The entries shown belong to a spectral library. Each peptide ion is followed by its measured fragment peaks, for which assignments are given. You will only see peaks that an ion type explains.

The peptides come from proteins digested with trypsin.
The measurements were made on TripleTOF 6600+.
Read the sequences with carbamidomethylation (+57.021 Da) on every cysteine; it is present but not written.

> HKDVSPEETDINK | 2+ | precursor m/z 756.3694
#1 848.41: 66.7% = y7
#2 945.44: 100.0% = y8
#3 1032.47: 28.0% = y9
#4 1120.50: 28.0% = b10-H2O
#5 1138.52: 28.0% = b10
#6 1229.57: 28.0% = y11-NH3
#7 1246.58: 66.7% = y11
#8 1251.57: 28.0% = b11
#9 1374.68: 29.7% = y12
Reliability: very strong, 99%

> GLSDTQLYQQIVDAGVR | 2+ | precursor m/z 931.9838
#1 402.25: 22.5% = y4
#2 517.27: 34.1% = y5
#3 584.28: 14.1% = b6-H2O
#4 616.35: 11.3% = y6
#5 697.35: 11.3% = b7-H2O
#6 715.37: 16.9% = b7
#7 729.42: 17.4% = y7
#8 839.47: 22.3% = y8-H2O
#9 857.49: 27.9% = y8
#10 985.55: 44.9% = y9
#11 1130.60: 16.9% = y10-H2O
#12 1148.61: 100.0% = y10
#13 1389.73: 28.1% = y12
Reliability: very strong, 99%

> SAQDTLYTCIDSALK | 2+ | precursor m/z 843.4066
#1 418.26: 14.9% = y4
#2 458.23: 9.9% = internal-QDTL
#3 485.20: 14.9% = b5-H2O
#4 503.20: 19.9% = b5
#5 533.30: 14.9% = y5
#6 598.28: 14.9% = b6-H2O
#7 616.28: 9.9% = b6
#8 755.36: 14.9% = y13-H2O 2+
#9 779.36: 9.9% = b7
#10 806.40: 14.9% = y7
#11 907.46: 69.1% = y8
#12 1053.48: 14.9% = y9-NH3
#13 1070.52: 100.0% = y9
#14 1183.61: 34.8% = y10
#15 1284.68: 19.9% = y11
#16 1381.69: 9.9% = y12-H2O
Reliability: very strong, 99%